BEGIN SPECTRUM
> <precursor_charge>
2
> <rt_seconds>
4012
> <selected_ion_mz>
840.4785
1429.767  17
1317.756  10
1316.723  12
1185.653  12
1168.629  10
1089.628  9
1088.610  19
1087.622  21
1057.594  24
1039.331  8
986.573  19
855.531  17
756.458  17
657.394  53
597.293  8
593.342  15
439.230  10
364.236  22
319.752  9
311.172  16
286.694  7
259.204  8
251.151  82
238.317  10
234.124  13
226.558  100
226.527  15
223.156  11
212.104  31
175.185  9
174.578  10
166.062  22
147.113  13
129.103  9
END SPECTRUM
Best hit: IHISAAPGQDALFVIK
Certainty: 90%
PTMs: none | Molecular formula: C78H126N20O21 | Theoretical neutral mass: 1678.9406 Da | Protein match: Uncharacterized protein (FOMPIDRAFT_1023367, S8EDJ6) | Position in protein: 164-179 | Precursor neutral mass: 1678.942 Da
Identified fragments: y1-H2O at 129.103, y1 at 147.113, a2 at 223.156, b2 at 251.151, b3 at 364.236, b6 at 593.342, y10 at 1087.622, y13 at 1316.723

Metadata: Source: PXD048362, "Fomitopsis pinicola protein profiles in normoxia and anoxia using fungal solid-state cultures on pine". Source species: Fomitopsis pinicola. Proteins were proteolysed with trypsin. What were the spectra measured on? Orbitrap Exploris 480.